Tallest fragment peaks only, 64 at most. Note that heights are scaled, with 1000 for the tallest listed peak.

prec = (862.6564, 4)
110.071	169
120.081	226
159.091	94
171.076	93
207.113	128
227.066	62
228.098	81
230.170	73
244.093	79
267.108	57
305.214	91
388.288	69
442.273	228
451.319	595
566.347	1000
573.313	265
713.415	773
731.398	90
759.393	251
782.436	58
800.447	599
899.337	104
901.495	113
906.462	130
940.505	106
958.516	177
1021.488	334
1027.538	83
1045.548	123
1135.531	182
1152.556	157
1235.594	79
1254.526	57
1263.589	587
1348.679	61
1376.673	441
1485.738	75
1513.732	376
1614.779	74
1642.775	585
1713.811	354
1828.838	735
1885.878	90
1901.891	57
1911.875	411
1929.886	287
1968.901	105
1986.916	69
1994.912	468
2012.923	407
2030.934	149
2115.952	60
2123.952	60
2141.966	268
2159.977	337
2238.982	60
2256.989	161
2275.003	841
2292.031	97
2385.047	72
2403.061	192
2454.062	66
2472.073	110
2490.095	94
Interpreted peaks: 110.071 H immonium, 120.081 F immonium, 159.091 W immonium, 244.093 int DQ, 267.108 int HE, 305.214 whole tag, 442.273 b1+, 451.319 y1+, 566.347 y2+, 573.313 b2+, 713.415 y3+, 731.398 a3+, 759.393 b3+, 782.436 y4-H2O+, 800.447 y4+, 901.495 y5+, 906.462 b4+, 940.505 y6-H2O+, 958.516 y6+, 1021.488 b5+, 1027.538 y7-H2O+, 1045.548 y7+, 1135.531 b6+, 1235.594 a7+, 1263.589 b7+, 1348.679 a8+, 1376.673 b8+, 1485.738 a9+, 1513.732 b9+, 1614.779 a10+, 1642.775 b10+, 1713.811 b11+, 1828.838 b12+, 1901.891 a13+, 1911.875 b13-H2O+, 1929.886 b13+, 2012.923 b14-H2O+, 2030.934 b14+, 2141.966 b15-H2O+, 2159.977 b15+, 2256.989 b16-H2O+, 2275.003 b16+, 2385.047 b17-H2O+, 2403.061 b17+, 2472.073 b18-H2O+, 2490.095 b18+
Match: [+304.2071]-HMWFDNQIHEADTTEDQSGTSFDK[+304.2071] (99%)
Formula: C137[13C]14H221N35[15N]4O51S
Precursor error: -0.2 ppm
Share of listed intensity explained: 87%
Protein match: Sodium/potassium-transporting ATPase subunit alpha-3 (Atp1a3, P06687)
Cleavage: one end was not made by the enzyme
Order not shown by the fragments: none

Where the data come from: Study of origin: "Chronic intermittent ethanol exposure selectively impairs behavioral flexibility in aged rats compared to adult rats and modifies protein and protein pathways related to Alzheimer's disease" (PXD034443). The sample was taken from Rattus norvegicus. Sample conditions: material: hippocampus; time: young adult (8 weeks old at start); tmt mix: ethanol gavage and water gavage rats; fraction: 20. The protease here was trypsin. The peptides were measured on Q Exactive HF.